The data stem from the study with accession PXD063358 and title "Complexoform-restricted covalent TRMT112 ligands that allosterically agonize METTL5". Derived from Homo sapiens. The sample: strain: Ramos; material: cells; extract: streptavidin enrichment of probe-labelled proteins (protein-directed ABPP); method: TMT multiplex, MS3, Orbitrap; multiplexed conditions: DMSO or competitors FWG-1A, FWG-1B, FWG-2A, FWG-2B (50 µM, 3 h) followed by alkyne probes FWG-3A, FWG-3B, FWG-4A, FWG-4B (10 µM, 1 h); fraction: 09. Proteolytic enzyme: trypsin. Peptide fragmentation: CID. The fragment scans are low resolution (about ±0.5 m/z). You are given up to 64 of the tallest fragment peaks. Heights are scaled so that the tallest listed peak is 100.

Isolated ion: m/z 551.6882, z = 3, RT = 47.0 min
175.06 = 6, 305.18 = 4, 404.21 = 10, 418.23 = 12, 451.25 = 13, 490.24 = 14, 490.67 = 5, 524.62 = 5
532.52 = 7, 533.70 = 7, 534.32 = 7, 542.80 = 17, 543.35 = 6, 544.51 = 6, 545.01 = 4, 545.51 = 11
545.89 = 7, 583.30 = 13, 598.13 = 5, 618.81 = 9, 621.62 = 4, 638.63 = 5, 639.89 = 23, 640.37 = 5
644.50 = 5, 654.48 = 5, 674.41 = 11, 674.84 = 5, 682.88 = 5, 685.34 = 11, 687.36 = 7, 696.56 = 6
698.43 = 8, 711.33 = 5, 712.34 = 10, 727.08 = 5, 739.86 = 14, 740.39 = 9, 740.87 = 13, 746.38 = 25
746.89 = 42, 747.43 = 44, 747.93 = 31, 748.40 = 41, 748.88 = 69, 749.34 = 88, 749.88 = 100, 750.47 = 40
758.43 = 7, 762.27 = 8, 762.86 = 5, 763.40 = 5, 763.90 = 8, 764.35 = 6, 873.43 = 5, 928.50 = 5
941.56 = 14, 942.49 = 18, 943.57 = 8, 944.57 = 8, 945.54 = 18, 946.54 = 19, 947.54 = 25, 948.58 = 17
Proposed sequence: (+304.21)-IK(+304.21)ESVIISR
Confidence: fairly high, 90%
Molecular formula: C62[13C]14H135N15[15N]4O20
Monoisotopic mass: 1652.0482 Da
Precursor error: -3.3 ppm
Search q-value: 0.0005
Taxon: Homo sapiens
Assignments: 639.89 b6²⁺; 739.86 b8²⁺; 490.24 b3²⁺; 583.30 b5²⁺; 418.23 b1; 674.41 y6; 618.81 y8²⁺; 696.56 b7²⁺; 175.06 y1